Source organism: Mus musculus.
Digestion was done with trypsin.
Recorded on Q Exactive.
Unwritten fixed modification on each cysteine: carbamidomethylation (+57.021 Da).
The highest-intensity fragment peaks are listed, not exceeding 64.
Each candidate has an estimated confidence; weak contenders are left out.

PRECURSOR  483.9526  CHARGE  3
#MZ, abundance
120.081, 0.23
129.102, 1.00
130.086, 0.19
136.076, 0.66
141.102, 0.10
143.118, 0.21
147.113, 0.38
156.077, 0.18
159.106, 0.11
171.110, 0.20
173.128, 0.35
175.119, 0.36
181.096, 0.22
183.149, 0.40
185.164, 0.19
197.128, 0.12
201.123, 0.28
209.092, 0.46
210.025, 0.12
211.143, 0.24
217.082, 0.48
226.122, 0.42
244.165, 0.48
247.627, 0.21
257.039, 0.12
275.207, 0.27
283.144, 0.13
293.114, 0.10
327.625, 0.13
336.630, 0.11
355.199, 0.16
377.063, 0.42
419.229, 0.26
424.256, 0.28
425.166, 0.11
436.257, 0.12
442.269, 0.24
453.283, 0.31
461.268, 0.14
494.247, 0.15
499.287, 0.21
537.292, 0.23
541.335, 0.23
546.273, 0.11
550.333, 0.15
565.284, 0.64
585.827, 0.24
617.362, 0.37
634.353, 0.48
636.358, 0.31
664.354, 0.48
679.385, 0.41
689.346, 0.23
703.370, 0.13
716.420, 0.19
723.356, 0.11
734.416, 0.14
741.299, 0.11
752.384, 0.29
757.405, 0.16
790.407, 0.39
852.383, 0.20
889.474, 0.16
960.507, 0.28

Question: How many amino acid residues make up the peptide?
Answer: It contains 14 residues.

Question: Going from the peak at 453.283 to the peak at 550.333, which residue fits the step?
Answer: The gap amounts to 97.050; the matching residue is proline (P) at residue mass 97.053.

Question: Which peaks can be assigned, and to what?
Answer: 147.113 y1, 275.207 y2, 461.268 y4, 617.362 y6, 716.420 y7, 499.287 y10^2+, 453.283 b4, 550.333 b5, 734.416 b7, 129.102 y1-H2O, 130.086 y1-NH3, 226.122 b2-NH3, 436.257 b4-NH3

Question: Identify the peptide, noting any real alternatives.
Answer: {"KNPLPPSVGVADKK": "99%"}

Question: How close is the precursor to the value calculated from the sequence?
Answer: The calculated m/z comes out at 483.9523, for an error of +0.6 ppm.

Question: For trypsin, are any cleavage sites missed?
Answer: 2 skipped, after K1 and K13.

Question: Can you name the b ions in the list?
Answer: b4, b5 and b7.

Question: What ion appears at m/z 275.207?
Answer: m/z 275.207 is identified as y2, representing the last 2 residues (KK), charge 1+.